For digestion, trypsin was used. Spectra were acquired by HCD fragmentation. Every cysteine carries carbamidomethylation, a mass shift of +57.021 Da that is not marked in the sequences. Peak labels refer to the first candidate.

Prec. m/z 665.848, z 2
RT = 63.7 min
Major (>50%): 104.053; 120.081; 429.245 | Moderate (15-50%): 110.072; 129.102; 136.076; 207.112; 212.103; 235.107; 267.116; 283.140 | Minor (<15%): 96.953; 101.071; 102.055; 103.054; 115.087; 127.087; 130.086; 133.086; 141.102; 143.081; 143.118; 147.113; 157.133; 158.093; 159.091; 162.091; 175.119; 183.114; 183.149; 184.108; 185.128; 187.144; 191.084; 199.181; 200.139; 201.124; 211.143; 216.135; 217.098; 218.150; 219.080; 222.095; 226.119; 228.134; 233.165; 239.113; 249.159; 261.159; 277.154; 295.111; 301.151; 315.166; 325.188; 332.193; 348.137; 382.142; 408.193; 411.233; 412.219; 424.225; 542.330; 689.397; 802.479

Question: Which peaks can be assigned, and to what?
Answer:
mz,ion
147.11,y1 +K
218.15,y2 +A
332.19,y3 +N
429.25,y4 +P
542.33,y5 +L
689.40,y6 +F
802.48,y7 +I
235.11,b2 +FS
129.10,y1-H2O
130.09,y1-NH3
200.14,y2-H2O
201.12,y2-NH3
315.17,y3-NH3
411.23,y4-H2O
412.22,y4-NH3
217.10,b2-H2O
348.14,b3-H2O
207.11,a2
183.15,internal LP-CO
184.11,internal PN-CO
191.08,internal SM-CO
211.14,internal LP
212.10,internal PN
219.08,internal SM
233.17,internal IF-CO
249.16,internal YI-CO
261.16,internal IF
267.12,internal MY-CO
277.15,internal YI
283.14,internal PNA
295.11,internal MY
325.19,internal LPN
382.14,internal SMY
408.19,internal MYI
424.23,internal YIF
104.05,Imm-M
120.08,Imm-F
136.08,Imm-Y

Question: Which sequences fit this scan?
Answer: FSMYIFLPNAK
ID confidence: high
Could also be: none close

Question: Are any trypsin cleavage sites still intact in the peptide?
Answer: None present.

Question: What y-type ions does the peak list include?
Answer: y1, y2, y3, y4, y5, y6 and y7.

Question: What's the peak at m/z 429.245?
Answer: m/z 429.245 is assigned as y4, that is, the last 4 residues (PNAK), charge 1+.